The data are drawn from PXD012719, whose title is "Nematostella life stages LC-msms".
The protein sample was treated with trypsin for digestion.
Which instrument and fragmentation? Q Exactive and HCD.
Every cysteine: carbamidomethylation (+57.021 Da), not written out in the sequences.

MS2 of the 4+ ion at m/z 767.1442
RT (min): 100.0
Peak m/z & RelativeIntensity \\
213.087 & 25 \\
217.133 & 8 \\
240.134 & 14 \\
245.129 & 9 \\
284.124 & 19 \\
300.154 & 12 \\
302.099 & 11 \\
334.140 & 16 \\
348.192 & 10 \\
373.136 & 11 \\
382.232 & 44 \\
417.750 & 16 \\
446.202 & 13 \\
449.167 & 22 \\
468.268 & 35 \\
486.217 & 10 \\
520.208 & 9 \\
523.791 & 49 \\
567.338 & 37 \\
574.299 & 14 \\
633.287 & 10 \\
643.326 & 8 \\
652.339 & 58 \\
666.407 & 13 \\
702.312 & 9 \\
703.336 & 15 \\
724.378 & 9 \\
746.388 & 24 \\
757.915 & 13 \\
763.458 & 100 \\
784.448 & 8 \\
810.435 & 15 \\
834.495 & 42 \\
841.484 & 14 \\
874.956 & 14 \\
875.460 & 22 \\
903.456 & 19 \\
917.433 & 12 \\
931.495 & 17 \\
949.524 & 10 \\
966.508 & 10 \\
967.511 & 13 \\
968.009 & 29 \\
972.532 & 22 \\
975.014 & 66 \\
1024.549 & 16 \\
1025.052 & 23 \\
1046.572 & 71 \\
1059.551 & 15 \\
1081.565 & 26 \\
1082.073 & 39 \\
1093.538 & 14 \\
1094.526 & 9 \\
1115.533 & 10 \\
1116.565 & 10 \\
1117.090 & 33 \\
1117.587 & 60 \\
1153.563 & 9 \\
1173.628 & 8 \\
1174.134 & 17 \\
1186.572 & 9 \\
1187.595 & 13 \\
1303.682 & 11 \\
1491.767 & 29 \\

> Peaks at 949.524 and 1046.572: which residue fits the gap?
Observed difference: 97.048. Matching residue: proline (P). Residue mass: 97.053.

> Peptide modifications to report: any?
No, there is none to report.

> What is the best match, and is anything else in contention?
SIFGEDALANVSIEKPYGQPDAPVVGHVR
Posterior probability: 0.99
Lower-ranked matches: none

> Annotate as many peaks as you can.
763.458 is y7, 1046.572 is y10, 975.014 is y18^2+, 1117.587 is y21^2+ isotope, 523.791 is y10^2+, 382.232 is y7^2+, 834.495 is y8, 1082.073 is y20^2+ isotope, 567.338 is y5, 468.268 is y4, 1117.090 is y21^2+, 1491.767 is y14, 1081.565 is y20^2+, 213.087 is int(PD), 746.388 is y14^2+, 1025.052 is y19^2+ isotope, 875.460 is y16^2+ isotope, 449.167 is int(FGED), 284.124 is int(PDA), 931.495 is y17^2+, 1174.134 is y22^2+ isotope, 334.140 is int(FGE), 1024.549 is y19^2+, 417.750 is y8^2+, 810.435 is y15^2+, 874.956 is y16^2+, 666.407 is y6, 446.202 is int(PYGQ), 300.154 is int(DAL), 373.136 is int(GEDA), 302.099 is int(GED), 966.508 is y18-17^2+, 348.192 is b3, 949.524 is y9, 702.312 is b7-18, 1186.572 is b12-18, 1173.628 is y22^2+

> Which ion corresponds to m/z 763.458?
The m/z 763.458 peak is y7, meaning the last 7 residues (PVVGHVR), charge 1+.